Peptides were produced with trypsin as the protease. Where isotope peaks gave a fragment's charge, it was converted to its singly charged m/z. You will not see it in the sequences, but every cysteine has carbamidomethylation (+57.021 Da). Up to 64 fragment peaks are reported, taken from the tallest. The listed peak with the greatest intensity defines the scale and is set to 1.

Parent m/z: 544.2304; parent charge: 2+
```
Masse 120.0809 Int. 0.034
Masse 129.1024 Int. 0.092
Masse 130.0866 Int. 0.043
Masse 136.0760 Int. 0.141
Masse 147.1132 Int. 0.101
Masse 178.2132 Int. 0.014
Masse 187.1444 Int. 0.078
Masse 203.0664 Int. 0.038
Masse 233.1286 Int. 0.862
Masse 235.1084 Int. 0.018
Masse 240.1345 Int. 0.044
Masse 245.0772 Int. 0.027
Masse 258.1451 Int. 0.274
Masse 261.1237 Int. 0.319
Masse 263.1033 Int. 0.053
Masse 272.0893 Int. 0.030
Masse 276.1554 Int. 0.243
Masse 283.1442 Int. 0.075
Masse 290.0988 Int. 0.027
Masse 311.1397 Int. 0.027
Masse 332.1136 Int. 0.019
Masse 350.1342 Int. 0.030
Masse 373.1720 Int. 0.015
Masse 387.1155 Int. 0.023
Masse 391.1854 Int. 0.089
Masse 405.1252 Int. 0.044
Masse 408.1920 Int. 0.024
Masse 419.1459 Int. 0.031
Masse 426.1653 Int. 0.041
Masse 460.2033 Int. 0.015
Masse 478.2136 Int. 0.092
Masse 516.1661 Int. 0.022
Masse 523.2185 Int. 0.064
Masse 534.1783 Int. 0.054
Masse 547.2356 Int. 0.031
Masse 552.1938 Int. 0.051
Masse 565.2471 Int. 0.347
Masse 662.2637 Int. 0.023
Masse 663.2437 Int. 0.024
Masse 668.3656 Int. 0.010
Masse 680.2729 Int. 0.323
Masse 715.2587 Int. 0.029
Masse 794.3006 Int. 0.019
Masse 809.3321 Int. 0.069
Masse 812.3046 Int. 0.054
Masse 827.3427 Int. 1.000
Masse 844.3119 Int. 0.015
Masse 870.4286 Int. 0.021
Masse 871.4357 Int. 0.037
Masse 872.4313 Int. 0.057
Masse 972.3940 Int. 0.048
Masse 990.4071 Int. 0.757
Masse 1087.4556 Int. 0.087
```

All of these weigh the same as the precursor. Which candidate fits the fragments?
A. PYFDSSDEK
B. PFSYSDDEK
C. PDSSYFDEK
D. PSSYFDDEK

Which one? A, PYFDSSDEK. Per candidate, the matched b and y ions number 12 for A, 5 for B, 5 for C and 5 for D.

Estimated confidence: confident
Fragment ions: 147.1132 [y1] | 276.1554 [y2] | 391.1854 [y3] | 478.2136 [y4] | 565.2471 [y5] | 680.2729 [y6] | 827.3427 [y7] | 990.4071 [y8] | 261.1237 [b2] | 408.1920 [b3] | 523.2185 [b4] | 812.3046 [b7] | 129.1024 [y1-H2O] | 130.0866 [y1-NH3] | 258.1451 [y2-H2O] | 373.1720 [y3-H2O] | 460.2033 [y4-H2O] | 547.2356 [y5-H2O] | 662.2637 [y6-H2O] | 663.2437 [y6-NH3] | 809.3321 [y7-H2O] | 972.3940 [y8-H2O] | 794.3006 [b7-H2O] | 233.1286 [a2] | 1087.4556 [prec] | 203.0664 [int DS] | 235.1084 [int FD-CO] | 245.0772 [int DE] | 263.1033 [int FD] | 272.0893 [int DSS-H2O] | 283.1442 [int YF-CO] | 290.0988 [int DSS] | 311.1397 [int YF] | 350.1342 [int FDS] | 405.1252 [int DSSD] | 426.1653 [int YFD] | 120.0809 [Imm-F] | 136.0760 [Imm-Y]